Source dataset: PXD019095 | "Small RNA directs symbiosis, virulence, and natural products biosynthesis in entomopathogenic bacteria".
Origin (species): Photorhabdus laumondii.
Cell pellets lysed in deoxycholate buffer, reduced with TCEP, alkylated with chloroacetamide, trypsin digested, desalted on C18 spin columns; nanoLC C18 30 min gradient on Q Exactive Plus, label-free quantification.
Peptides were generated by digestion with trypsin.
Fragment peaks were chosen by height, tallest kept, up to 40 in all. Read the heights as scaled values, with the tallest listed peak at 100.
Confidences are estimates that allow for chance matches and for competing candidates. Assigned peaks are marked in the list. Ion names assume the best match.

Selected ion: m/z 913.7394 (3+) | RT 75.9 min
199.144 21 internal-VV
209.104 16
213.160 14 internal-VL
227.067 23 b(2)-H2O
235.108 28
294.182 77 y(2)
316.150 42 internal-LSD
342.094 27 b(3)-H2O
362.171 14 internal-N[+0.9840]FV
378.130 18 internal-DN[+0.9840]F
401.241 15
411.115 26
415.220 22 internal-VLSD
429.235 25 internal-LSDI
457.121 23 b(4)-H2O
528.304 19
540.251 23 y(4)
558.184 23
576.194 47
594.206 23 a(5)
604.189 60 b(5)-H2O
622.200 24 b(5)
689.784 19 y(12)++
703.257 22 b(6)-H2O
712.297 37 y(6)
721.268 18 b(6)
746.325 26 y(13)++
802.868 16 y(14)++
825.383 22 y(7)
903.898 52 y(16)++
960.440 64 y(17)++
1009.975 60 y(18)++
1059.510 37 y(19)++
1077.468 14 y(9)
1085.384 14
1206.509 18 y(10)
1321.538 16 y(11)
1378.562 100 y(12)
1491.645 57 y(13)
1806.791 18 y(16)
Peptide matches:
  EDDN[+0.9840]FVVLSDILGDEDHLGDMDFK	98%
Molecular formula: C118H175N27O46S; Mass error: +2.1 ppm; Backbone bonds with an ion: 14 of 23; Species: Photorhabdus laumondii